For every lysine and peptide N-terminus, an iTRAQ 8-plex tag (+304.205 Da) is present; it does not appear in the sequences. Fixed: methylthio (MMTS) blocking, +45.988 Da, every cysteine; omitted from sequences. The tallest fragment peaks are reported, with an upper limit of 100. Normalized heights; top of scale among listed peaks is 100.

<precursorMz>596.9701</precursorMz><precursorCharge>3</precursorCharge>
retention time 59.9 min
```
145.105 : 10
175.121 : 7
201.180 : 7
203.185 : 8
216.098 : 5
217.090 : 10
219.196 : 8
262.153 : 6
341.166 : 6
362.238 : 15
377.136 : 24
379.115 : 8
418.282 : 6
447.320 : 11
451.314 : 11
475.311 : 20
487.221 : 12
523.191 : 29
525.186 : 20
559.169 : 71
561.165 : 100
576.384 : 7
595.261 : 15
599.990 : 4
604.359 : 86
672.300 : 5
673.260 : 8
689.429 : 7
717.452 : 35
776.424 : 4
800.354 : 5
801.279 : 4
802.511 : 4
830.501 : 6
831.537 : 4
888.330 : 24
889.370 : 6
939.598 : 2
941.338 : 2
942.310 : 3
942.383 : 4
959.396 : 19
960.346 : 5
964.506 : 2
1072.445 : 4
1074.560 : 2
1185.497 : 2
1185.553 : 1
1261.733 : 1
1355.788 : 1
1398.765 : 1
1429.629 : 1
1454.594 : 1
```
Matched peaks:
175.121: y(1)
262.153: y(2)
888.330: y(7)
959.396: y(8)
1072.445: y(9)
1185.553: y(10)
362.238: b(1)
475.311: b(2)
604.359: b(3)
717.452: b(4)
447.320: a(2)
Top hit: GLELIASENFCSR - confident, 99%
Mods: only the fixed ones
Elemental formula: C69[13C]7H125N20[15N]O24S2
Cleavages seen: 8 of 12
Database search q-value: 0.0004
Species: Homo sapiens
Residues the ladder does not order: S7-C11

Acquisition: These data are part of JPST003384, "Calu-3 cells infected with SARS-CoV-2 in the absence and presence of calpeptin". Biological source: Homo sapiens. Recorded for this sample: strain: Calu-3; material: cells. Cleaved with trypsin. Source instrument: TripleTOF 5600.